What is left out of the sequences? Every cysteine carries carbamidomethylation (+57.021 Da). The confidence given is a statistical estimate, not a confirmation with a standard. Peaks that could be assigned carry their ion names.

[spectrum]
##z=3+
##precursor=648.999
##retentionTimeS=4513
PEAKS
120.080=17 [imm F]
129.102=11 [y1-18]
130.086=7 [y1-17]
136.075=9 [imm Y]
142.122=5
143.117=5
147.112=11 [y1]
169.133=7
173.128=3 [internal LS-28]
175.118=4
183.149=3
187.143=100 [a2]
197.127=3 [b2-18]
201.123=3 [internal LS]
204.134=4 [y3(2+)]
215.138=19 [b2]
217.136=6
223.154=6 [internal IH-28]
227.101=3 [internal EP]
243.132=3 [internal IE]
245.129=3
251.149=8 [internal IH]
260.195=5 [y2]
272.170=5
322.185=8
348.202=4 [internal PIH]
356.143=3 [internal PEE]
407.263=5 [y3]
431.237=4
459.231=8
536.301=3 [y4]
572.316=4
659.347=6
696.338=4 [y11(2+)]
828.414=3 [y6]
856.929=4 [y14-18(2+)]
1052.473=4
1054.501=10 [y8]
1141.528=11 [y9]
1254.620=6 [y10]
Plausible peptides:
- TIEPIHLSPEEYEFLK: very strong, 99%
Formula: C91H137N19O28; Monoisotopic mass: 1943.9880 Da; Matched intensity: 79%; Bonds covered: 10 of 15; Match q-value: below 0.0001; Protein: Mitochondrial ribonuclease P catalytic subunit (Prorp, Q8JZY4); Order not shown by the fragments: T1-I2, E3-I5, P9-E10, E11-Y12

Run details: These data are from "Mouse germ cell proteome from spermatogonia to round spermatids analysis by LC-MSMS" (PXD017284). Origin (species): Mus musculus. Conditions of this sample: material: male germ cells; fraction: fraction 1. The proteins underwent trypsin digestion. Note that the data were acquired on Q Exactive HF with HCD fragmentation.